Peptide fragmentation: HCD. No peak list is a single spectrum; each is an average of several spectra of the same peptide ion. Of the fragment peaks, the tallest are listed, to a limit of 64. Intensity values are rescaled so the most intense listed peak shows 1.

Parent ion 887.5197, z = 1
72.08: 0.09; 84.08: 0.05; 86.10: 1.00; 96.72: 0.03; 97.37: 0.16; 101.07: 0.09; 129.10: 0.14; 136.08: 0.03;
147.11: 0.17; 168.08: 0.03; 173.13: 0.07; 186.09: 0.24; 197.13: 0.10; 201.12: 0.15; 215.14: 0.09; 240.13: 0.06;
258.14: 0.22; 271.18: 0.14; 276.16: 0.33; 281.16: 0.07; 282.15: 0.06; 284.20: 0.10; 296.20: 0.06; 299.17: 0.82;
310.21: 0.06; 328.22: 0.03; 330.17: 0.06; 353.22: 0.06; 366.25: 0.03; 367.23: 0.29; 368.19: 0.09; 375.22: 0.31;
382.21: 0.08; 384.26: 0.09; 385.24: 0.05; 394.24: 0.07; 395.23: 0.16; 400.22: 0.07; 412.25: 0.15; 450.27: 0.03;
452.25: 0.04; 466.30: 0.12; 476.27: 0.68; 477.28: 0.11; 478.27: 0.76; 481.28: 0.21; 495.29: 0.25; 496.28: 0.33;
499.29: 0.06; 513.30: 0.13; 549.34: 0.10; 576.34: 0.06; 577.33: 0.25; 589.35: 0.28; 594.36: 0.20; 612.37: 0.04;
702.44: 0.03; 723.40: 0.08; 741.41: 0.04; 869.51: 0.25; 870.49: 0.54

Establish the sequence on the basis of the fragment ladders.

Neutral precursor mass: 886.512 Da, from m/z 887.5197 at charge 1+.

The y ions, taken from the C-terminus, build up from water plus a proton (19.018):
y1 147.11: +128.09 = K
y2 276.16: +129.05 = E
y3 375.22: +99.06 = V
y4 476.27: +101.05 = T
y5 589.35: +113.08 = L/I
y6 702.44: +113.09 = L/I
The whole peptide (MH+) lies 185.08 above the last y ion, matching a mass that would fit A + N, or G + Q

b ladder, read from the N-terminal end, beginning with a proton (1.007):
b2 186.09: +185.08 = a mass that would fit A + N, or G + Q
b3 299.17: +113.08 = L/I
b4 412.25: +113.08 = L/I
b5 513.30: +101.05 = T
b6 612.37: +99.07 = V
b7 741.41: +129.04 = E
(MH+ - H2O) less the final b ion: 128.10 = K

These steps get as far as <gap 185.08>LLTVEK, leaving the gaps open. L is written for L/I.

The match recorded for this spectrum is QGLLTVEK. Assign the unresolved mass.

185.08 = QG (calculated 185.080)
The whole peptide comes to 886.512 Da, against 886.512 measured.

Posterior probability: 99%
Ions assigned: immonium L/I 86.10; b3 299.17; y4 476.27; prec-NH3 870.49; y2 276.16; b5-NH3 496.28; y3 375.22; y5 589.35; prec-H2O 869.51; b5-H2O 495.29; b2 186.09; y2-H2O 258.14; b6-H2O 594.36; y1 147.11; b4-NH3 395.23; b4 412.25; internal TV 201.12; y1-H2O 129.10; a3 271.18; b5 513.30; y4 iso1 477.28; internal GLL 284.20; internal LT-H2O 197.13; a1 101.07; immonium V 72.08; a4 384.26; internal LT 215.14; b7-H2O 723.40; internal TV-CO 173.13; b4-H2O 394.24; internal LLT-H2O 310.21; internal TVE 330.17; internal GLLT 385.24; immonium K-NH3 84.08; b6 612.37; b7 741.41; y6 702.44; internal LLT 328.22